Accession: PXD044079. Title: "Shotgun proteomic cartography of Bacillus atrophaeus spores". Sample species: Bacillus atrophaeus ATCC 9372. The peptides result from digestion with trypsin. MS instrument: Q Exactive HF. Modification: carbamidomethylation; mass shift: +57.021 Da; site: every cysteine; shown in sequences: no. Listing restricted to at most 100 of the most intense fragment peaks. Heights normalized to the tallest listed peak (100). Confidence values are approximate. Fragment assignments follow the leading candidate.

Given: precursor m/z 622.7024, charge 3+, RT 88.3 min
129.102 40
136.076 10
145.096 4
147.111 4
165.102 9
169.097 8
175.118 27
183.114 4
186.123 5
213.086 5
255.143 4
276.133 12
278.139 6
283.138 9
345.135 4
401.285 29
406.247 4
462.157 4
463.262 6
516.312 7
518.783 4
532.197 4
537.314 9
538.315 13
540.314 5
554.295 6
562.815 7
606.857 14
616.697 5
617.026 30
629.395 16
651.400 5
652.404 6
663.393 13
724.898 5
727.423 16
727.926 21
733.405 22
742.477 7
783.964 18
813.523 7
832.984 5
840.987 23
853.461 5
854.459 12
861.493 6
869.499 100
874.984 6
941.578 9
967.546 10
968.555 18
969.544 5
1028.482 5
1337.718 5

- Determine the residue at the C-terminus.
  Arginine, R.

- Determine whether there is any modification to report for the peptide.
  No.

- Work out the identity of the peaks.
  [(175.118, "y1 +R"), (401.285, "y3 +II"), (516.312, "y4 +D"), (629.395, "y5 +L"), (742.477, "y6 +I"), (813.523, "y7 +A"), (941.578, "y8 +Q"), (606.857, "y10++ +RD"), (663.393, "y11++ +I"), (727.423, "y12++ +Q"), (783.964, "y13++ +L"), (840.987, "y14++ +N"), (869.499, "y15++ +G"), (186.123, "b2 +KG"), (463.262, "b8++"), (562.815, "b10++ +QA"), (733.405, "b13++ +ILD"), (169.097, "b2-NH3"), (283.138, "b3-NH3"), (518.783, "b9-NH3++"), (554.295, "b10-NH3++"), (724.898, "b13-NH3++"), (616.697, "prec-H2O+++"), (617.026, "prec-NH3+++"), (727.926, "y12++ isotope")]

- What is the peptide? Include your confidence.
  KGNLQIRDQAILDIIR (99%)

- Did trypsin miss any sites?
  2, namely after K1 and R7.

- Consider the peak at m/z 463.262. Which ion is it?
  The ion b8++ accounts for m/z 463.262: the first 8 residues (KGNLQIRD), charge 2+.

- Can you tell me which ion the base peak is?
  m/z 869.499 is assigned as y15++, that is, the last 15 residues (GNLQIRDQAILDIIR), charge 2+.

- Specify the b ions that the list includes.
  b2, b8, b10 and b13.